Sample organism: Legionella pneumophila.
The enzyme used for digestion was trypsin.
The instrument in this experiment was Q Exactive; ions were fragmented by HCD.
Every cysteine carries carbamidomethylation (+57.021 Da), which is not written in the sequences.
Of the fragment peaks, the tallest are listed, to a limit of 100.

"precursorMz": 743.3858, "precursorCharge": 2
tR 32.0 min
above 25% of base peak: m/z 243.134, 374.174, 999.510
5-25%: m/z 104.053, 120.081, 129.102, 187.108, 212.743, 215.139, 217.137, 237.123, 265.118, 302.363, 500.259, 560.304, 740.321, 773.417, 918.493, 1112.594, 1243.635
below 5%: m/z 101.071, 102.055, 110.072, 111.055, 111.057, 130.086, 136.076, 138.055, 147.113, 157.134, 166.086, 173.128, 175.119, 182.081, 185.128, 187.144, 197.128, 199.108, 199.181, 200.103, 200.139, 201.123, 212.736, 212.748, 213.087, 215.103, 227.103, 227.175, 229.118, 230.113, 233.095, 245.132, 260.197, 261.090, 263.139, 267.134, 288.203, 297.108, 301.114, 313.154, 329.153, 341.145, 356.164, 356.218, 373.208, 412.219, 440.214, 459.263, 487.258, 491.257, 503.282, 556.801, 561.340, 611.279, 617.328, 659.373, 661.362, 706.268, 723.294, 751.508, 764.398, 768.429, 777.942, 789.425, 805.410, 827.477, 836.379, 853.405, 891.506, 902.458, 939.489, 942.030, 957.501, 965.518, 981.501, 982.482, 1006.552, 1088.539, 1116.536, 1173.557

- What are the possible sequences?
  IEMLPENVGNEIK (confident, 99%)

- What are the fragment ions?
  [(147.113, "y1"), (260.197, "y2"), (503.282, "y4"), (560.304, "y5"), (659.373, "y6"), (773.417, "y7"), (902.458, "y8"), (999.510, "y9"), (500.259, "y9^2"), (1112.594, "y10"), (556.801, "y10^2"), (1243.635, "y11"), (243.134, "b2"), (374.174, "b3"), (487.258, "b4"), (129.102, "y1-18"), (130.086, "y1-17"), (981.501, "y9-18"), (982.482, "y9-17"), (491.257, "y9-18^2"), (356.164, "b3-18"), (215.139, "a2"), (459.263, "a4"), (199.108, "int(PE-28)"), (217.137, "int(ML-28)"), (227.103, "int(PE)"), (233.095, "int(EM-28)"), (245.132, "int(ML)"), (261.090, "int(EM)"), (301.114, "int(GNE)"), (341.145, "int(PEN)"), (440.214, "int(PENV)"), (611.279, "int(PENVGN)"), (102.055, "E immonium"), (104.053, "M immonium")]

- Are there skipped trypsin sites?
  Missed cleavages: none.